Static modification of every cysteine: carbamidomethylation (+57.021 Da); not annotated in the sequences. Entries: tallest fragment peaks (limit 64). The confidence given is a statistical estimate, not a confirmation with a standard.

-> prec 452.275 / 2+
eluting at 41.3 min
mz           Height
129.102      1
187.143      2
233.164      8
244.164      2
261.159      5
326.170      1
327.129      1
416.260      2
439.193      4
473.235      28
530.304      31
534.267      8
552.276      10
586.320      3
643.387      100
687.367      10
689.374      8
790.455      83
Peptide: IFLNQIR
Estimated probability: 0.30
Other contenders: LFLNQIR (0.30); IFINQIR (0.30)
Leucine and isoleucine cannot be told apart here.
Neutral mass: 902.535 Da
Fragment annotation, taking the likeliest candidate:
y5	643.387
y6	790.455
y4	530.304
a2	233.164
b2	261.159
y3	416.260

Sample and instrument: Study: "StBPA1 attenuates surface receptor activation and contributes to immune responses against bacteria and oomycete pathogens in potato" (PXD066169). Origin (species): Solanum tuberosum. For digestion, trypsin was used. Which instrument? Q Exactive.